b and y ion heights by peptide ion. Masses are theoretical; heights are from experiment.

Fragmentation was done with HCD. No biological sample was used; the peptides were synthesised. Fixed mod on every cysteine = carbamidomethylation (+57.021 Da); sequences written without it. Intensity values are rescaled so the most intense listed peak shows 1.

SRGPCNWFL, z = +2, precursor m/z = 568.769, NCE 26
132.102 [0.21] <y(1)>;
244.140 [0.03] <b(2)>;
279.170 [0.41] <y(2)>;
429.687 [0.42] <b(7)²⁺>;
503.222 [0.18] <b(8)²⁺>;
558.245 [0.08] <b(5)>;
672.288 [0.20] <b(6)>;
858.368 [1.00] <b(7)>;
1005.436 [0.29] <b(8)>

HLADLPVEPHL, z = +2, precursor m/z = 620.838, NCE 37
132.102 [0.01] <y(1)>;
251.150 [0.88] <b(2)>;
269.161 [0.57] <y(2)>;
322.187 [0.07] <b(3)>;
324.179 [0.09] <b(6)²⁺>;
366.214 [1.00] <y(3)>;
373.713 [0.01] <b(7)²⁺>;
437.214 [0.34] <b(4)>;
495.256 [0.08] <y(4)>;
550.298 [0.44] <b(5)>;
555.291 [0.01] <b(10)²⁺>;
594.325 [0.02] <y(5)>;
647.351 [0.05] <b(6)>;
691.377 [0.23] <y(6)>;
746.420 [0.10] <b(7)>;
804.461 [0.13] <y(7)>;
875.462 [0.20] <b(8)>;
919.488 [0.03] <y(8)>;
972.515 [0.04] <b(9)>;
990.525 [0.14] <y(9)>;
1103.609 [0.05] <y(10)>

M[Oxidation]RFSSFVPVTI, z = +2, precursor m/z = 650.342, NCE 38
132.102 [0.18] <y(1)>;
233.150 [0.78] <y(2)>;
304.144 [0.03] <b(2)>;
332.218 [0.02] <y(3)>;
429.271 [0.17] <y(4)>;
484.737 [0.02] <b(8)²⁺>;
538.244 [0.02] <b(4)>;
625.276 [0.12] <b(5)>;
772.345 [0.79] <b(6)>;
871.413 [1.00] <b(7)>;
1067.534 [0.08] <b(9)>

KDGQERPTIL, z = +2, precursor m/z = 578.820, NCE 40
132.102 [0.19] <y(1)>;
244.129 [0.28] <b(2)>;
245.186 [0.17] <y(2)>;
301.151 [0.06] <b(3)>;
346.234 [0.01] <y(3)>;
357.680 [0.05] <b(6)²⁺>;
406.206 [0.02] <b(7)²⁺>;
429.209 [0.02] <b(4)>;
443.286 [0.22] <y(4)>;
456.730 [0.18] <b(8)²⁺>;
513.272 [0.07] <b(9)²⁺>;
558.252 [0.07] <b(5)>;
599.388 [0.19] <y(5)>;
714.353 [0.06] <b(6)>;
728.430 [0.18] <y(6)>;
811.406 [0.01] <b(7)>;
856.489 [0.09] <y(7)>;
912.453 [0.04] <b(8)>;
913.510 [1.00] <y(8)>;
1025.537 [0.01] <b(9)>;
1028.537 [0.96] <y(9)>

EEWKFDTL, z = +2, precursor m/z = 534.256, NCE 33
132.102 [1.00] <y(1)>;
233.150 [0.54] <y(2)>;
259.092 [0.21] <b(2)>;
348.177 [0.04] <y(3)>;
445.172 [0.04] <b(3)>;
495.245 [0.06] <y(4)>;
573.267 [0.03] <b(4)>;
623.340 [0.53] <y(5)>;
720.335 [0.03] <b(5)>;
809.419 [0.40] <y(6)>;
835.362 [0.09] <b(6)>;
936.410 [0.03] <b(7)>;
938.462 [0.03] <y(7)>

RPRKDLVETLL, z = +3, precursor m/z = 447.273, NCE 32
132.102 [0.61] <y(1)>;
245.186 [0.09] <y(2)>;
254.161 [0.02] <b(2)>;
269.682 [0.02] <b(4)²⁺>;
327.196 [0.20] <b(5)²⁺>;
383.738 [0.05] <b(6)²⁺>;
433.272 [0.10] <b(7)²⁺>;
497.793 [0.54] <b(8)²⁺>;
548.317 [1.00] <b(9)²⁺>;
604.859 [0.62] <b(10)²⁺>

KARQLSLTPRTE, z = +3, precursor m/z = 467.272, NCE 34
148.060 [0.22] <y(1)>;
178.624 [0.01] <b(3)²⁺>;
200.139 [0.01] <b(2)>;
242.653 [0.03] <b(4)²⁺>;
249.108 [0.03] <y(2)>;
251.635 [0.15] <y(4)²⁺>;
299.195 [0.06] <b(5)²⁺>;
302.158 [0.06] <y(5)²⁺>;
342.711 [0.15] <b(6)²⁺>;
399.253 [0.12] <b(7)²⁺>;
402.217 [0.01] <y(7)²⁺>;
405.209 [0.04] <y(3)>;
449.777 [0.06] <b(8)²⁺>;
484.299 [0.02] <b(4)>;
498.303 [0.01] <b(9)²⁺>;
502.262 [1.00] <y(4)>;
597.383 [0.03] <b(5)>;
600.838 [0.06] <y(10)²⁺>;
603.310 [0.39] <y(5)>;
626.878 [0.01] <b(11)²⁺>;
636.357 [0.45] <y(11)²⁺>;
684.415 [0.05] <b(6)>;
716.394 [0.17] <y(6)>;
797.499 [0.03] <b(7)>;
803.426 [0.12] <y(7)>;
898.547 [0.01] <b(8)>;
916.510 [0.01] <y(8)>;
1044.568 [0.01] <y(9)>

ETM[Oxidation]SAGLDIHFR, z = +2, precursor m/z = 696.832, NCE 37
175.119 [0.33] <y(1)>;
322.187 [0.22] <y(2)>;
459.246 [0.33] <y(3)>;
508.270 [0.03] <y(9)²⁺>;
572.330 [0.56] <y(4)>;
687.357 [0.35] <y(5)>;
800.441 [0.17] <y(6)>;
857.463 [1.00] <y(7)>;
928.500 [0.38] <y(8)>;
1015.532 [0.49] <y(9)>

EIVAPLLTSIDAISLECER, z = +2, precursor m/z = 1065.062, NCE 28
243.134 [0.40] <b(2)>;
342.202 [0.78] <b(3)>;
413.239 [0.44] <b(4)>;
464.192 [0.18] <y(3)>;
510.292 [0.14] <b(5)>;
593.235 [0.27] <y(4)>;
623.376 [0.11] <b(6)>;
736.460 [0.20] <b(7)>;
793.351 [0.62] <y(6)>;
858.945 [0.83] <y(15)²⁺>;
894.464 [0.54] <y(16)²⁺>;
906.435 [0.23] <y(7)>;
924.540 [0.11] <b(9)>;
977.472 [0.29] <y(8)>;
1092.499 [0.61] <y(9)>;
1205.583 [0.25] <y(10)>;
1292.615 [0.50] <y(11)>;
1393.663 [1.00] <y(12)>;
1506.747 [0.34] <y(13)>;
1716.884 [0.79] <y(15)>;
1787.921 [0.12] <y(16)>

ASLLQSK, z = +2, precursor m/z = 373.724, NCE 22
159.076 [0.39] <b(2)>;
234.145 [0.12] <y(2)>;
238.147 [0.01] <y(4)²⁺>;
272.160 [0.07] <b(3)>;
294.689 [0.24] <y(5)²⁺>;
338.205 [0.10] <y(6)²⁺>;
362.203 [0.21] <y(3)>;
385.245 [0.02] <b(4)>;
475.287 [0.80] <y(4)>;
513.303 [0.01] <b(5)>;
588.372 [1.00] <y(5)>;
675.404 [0.49] <y(6)>

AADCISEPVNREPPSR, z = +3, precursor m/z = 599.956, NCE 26
143.081 [0.08] <b(2)>;
175.119 [0.02] <y(1)>;
258.108 [0.09] <b(3)>;
418.139 [0.07] <b(4)>;
456.257 [0.03] <y(4)>;
526.286 [0.21] <y(9)²⁺>;
531.223 [0.03] <b(5)>;
590.807 [0.39] <y(10)²⁺>;
634.323 [1.00] <y(11)²⁺>;
690.865 [0.40] <y(12)²⁺>;
770.880 [0.23] <y(13)²⁺>;
828.394 [0.43] <y(14)²⁺>

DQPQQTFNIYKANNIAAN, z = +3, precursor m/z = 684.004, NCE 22
133.061 [1.00] <y(1)>;
204.098 [0.42] <y(2)>;
244.093 [0.30] <b(2)>;
275.135 [0.14] <y(3)>;
791.405 [0.15] <y(14)²⁺>;
831.897 [0.44] <b(14)²⁺>;
888.439 [0.37] <b(15)²⁺>;
903.960 [0.28] <y(16)²⁺>;
923.958 [0.20] <b(16)²⁺>;
959.476 [0.33] <b(17)²⁺>

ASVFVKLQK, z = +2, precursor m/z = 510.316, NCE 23
147.113 [0.16] <y(1)>;
159.076 [0.15] <b(2)>;
258.145 [0.13] <b(3)>;
381.747 [0.26] <y(6)²⁺>;
388.255 [0.12] <y(3)>;
405.213 [0.13] <b(4)>;
431.281 [0.80] <y(7)²⁺>;
474.797 [0.46] <y(8)²⁺>;
504.282 [0.07] <b(5)>;
516.350 [0.22] <y(4)>;
615.419 [0.48] <y(5)>;
745.461 [0.11] <b(7)>;
762.487 [1.00] <y(6)>;
861.556 [0.20] <y(7)>;
873.519 [0.19] <b(8)>